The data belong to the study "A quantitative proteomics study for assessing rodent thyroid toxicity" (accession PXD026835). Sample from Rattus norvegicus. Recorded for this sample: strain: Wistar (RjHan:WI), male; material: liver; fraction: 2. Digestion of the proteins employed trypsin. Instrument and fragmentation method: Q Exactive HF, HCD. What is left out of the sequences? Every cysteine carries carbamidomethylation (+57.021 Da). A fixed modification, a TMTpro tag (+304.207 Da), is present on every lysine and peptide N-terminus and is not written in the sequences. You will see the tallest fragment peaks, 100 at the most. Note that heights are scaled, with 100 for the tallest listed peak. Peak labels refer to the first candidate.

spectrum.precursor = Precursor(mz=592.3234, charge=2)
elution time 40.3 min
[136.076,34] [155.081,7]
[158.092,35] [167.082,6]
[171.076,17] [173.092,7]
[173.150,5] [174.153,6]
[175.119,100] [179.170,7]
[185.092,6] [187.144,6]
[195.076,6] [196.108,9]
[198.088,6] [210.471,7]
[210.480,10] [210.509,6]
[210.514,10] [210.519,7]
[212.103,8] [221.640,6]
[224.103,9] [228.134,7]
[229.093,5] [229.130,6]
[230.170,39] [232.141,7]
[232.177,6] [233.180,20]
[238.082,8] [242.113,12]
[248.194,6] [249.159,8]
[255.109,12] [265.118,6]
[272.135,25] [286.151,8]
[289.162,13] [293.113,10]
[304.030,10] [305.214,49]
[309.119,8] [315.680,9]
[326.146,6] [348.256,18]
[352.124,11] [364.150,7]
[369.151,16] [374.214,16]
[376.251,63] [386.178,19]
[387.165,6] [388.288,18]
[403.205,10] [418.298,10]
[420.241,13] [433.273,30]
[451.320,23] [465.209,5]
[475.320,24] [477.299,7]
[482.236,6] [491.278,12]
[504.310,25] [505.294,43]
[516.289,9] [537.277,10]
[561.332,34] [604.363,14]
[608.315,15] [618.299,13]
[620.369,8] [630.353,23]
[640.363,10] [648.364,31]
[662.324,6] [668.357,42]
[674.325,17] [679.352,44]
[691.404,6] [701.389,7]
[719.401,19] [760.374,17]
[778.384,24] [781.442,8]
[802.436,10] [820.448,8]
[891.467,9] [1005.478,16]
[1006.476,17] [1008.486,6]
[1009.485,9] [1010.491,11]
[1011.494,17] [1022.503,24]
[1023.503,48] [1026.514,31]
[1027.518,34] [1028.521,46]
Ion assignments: 175.119 -> y1 +R, 289.162 -> y2 +N, 403.205 -> y3 +N, 516.289 -> y4 +L, 679.352 -> y5 +Y, 376.251 -> b1 +A, 505.294 -> b2 +E, 668.357 -> b3 +Y, 781.442 -> b4 +L, 158.092 -> y1-NH3, 272.135 -> y2-NH3, 386.178 -> y3-NH3, 662.324 -> y5-NH3, 348.256 -> a1, 477.299 -> a2, 640.363 -> a3, 136.076 -> imm Y, 305.214 -> tag ion
Top candidate: AEYLNNR (very high, 99%)
Mods: only the fixed ones
Elemental formula: C45[13C]7H83N13[15N]2O16
Theoretical neutral mass: 1182.6318 Da
Mass error: +0.4 ppm
Explained intensity: 33%
Bond coverage: 6 of 6
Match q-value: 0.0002
Organism: Rattus norvegicus
Precursor neutral mass: 1182.632 Da